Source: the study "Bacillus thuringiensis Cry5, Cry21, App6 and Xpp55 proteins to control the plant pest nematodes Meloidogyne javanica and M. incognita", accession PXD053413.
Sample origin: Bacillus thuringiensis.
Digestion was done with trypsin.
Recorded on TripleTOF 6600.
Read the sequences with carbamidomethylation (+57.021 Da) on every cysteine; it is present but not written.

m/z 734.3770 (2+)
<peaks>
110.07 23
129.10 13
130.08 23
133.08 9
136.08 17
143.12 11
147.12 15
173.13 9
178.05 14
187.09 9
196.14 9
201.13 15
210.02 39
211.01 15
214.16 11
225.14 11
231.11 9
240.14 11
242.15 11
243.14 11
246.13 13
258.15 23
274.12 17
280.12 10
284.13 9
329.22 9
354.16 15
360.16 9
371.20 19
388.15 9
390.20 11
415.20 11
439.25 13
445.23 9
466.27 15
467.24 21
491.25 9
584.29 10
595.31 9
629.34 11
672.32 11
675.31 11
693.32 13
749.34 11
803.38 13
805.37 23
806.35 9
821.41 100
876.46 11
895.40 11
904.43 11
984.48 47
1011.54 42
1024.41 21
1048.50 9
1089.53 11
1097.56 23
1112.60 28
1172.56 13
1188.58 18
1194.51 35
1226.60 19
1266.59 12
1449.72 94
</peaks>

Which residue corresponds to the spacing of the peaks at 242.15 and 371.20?
Observed difference: 129.05. Matching residue: glutamate (E). Residue mass: 129.04.

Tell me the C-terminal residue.
K = lysine.

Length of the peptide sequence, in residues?
A total of 11 residues.

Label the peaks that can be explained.
466.27 = y3 +YRK, 595.31 = y4 +E, 821.41 = y6 +PE, 984.48 = y7 +Y, 1097.56 = y8 +L, 1226.60 = y9 +E, 242.15 = b2 +QL, 371.20 = b3 +E, 129.10 = y1-H2O, 354.16 = b3-NH3, 467.24 = b4-NH3, 629.34 = b5-H2O, 214.16 = a2, 675.31 = internal PEEYR, 136.08 = imm Y

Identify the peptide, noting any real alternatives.
QLELYPEEYRK (prob. 0.99)

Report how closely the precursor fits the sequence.
Using the theoretical m/z of 734.3775, one obtains an error of -0.7 ppm.

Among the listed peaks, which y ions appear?
y3, y4, y6, y7, y8 and y9.

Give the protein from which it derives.
Poly(3-hydroxyalkanoate) polymerase subunit PhaC (phaC, A0A9Q7NB79), residues 11 to 21; number of other genes with the same peptide: 6.

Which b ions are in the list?
b2 and b3.